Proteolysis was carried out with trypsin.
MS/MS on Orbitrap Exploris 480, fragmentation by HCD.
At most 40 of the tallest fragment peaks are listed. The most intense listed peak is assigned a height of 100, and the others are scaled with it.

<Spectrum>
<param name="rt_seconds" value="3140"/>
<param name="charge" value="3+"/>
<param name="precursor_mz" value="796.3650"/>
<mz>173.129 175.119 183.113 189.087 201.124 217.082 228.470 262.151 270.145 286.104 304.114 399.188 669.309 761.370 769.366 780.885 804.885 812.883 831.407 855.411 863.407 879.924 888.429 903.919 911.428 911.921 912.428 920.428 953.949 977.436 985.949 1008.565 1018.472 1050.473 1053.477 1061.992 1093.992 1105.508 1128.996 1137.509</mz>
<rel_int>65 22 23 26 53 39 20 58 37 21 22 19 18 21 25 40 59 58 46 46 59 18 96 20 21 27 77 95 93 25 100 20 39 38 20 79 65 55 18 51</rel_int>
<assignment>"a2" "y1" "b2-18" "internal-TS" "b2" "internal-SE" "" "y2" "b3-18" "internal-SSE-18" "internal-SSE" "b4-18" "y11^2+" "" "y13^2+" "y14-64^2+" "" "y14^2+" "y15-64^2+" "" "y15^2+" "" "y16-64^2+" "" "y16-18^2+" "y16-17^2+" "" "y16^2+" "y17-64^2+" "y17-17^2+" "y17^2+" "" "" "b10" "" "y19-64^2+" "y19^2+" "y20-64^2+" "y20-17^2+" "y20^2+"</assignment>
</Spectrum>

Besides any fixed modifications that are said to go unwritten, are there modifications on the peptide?
Yes. Modification list: oxidation on M18.

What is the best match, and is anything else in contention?
1. LSSEMNTSTVNSAREELM[Oxidation]ESR (confidence 0.95)
2. LSSEM[Oxidation]NTSTVNSAREELMESR (confidence 0.05)
The site of the modification is ambiguous.

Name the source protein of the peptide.
Lamin-B1 (LMNB1, P20700), residues 277 to 297.

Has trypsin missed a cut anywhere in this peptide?
Missed sites: 1, after R14.

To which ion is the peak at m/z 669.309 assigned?
The annotation at m/z 669.309 is y11^2+, which stands for the last 11 residues (NSAREELMESR), charge 2+.